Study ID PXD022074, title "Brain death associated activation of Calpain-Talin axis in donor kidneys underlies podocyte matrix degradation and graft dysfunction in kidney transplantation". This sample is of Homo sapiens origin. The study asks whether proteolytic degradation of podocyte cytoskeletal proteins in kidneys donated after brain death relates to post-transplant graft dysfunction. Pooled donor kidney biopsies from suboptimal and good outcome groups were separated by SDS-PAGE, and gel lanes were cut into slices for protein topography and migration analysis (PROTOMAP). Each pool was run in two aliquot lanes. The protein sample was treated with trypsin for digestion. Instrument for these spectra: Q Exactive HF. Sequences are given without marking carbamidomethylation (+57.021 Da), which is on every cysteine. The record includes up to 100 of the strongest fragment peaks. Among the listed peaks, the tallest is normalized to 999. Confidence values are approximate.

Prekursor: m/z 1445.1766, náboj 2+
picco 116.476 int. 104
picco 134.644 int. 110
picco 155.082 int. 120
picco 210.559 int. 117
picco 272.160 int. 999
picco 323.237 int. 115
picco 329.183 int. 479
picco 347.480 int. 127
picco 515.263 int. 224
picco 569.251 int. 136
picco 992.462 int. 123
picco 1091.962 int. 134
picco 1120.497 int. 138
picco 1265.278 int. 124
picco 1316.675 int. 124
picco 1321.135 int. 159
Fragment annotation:
* 155.08 = internal-GP
* 272.16 = y3
* 329.18 = y4
* 515.26 = y5
* 992.46 = b18-H2O++
* 1120.50 = b10
Call: APHPDQPEFTPVQDELEAMELWGPGV
Conf.: 0.60
Runners-up: something unlisted (0.40)